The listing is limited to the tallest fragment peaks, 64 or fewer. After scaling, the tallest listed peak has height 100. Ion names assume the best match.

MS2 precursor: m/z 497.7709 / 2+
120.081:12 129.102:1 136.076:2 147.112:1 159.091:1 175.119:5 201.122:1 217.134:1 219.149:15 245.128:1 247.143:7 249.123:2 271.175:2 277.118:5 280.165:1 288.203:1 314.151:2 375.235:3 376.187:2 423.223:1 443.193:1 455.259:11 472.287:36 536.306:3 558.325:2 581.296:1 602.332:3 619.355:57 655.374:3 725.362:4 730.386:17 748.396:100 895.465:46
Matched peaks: 175.119 [y1 +R], 288.203 [y2 +L], 375.235 [y3 +S], 472.287 [y4 +P], 619.355 [y5 +F], 748.396 [y6 +E], 895.465 [y7 +F], 247.143 [b2 +VF], 376.187 [b3 +E], 271.175 [y2-NH3], 455.259 [y4-NH3], 602.332 [y5-NH3], 730.386 [y6-H2O], 219.149 [a2], 201.122 [int. SL], 217.134 [int. FP-CO], 245.128 [int. FP], 249.123 [int. FE-CO], 277.118 [int. FE], 120.081 [imm(F)]
Candidate: VFEFPSLR
Confidence: almost certain, 99%
Mods: none; Molecular formula: C48H71N11O12; Monoisotopic mass: 993.5284 Da; Explained intensity: 93%; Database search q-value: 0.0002; Protein match: Uncharacterized protein (PPAR00522_LOCUS6499, A0A7S0URW2); Protein positions: 71-78; Stretches of unproven order: none

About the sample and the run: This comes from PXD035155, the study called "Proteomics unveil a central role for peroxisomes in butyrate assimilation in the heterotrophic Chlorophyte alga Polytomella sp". The sample analysed here came from Polytomella sp. SAG 198.80. Recorded for this sample: strain: SAG 198.80; material: cells; medium: HBP medium with butyrate (1 gC/L); time: exponential growth phase. Proteins were digested with trypsin. Spectra were acquired on Q Exactive HF.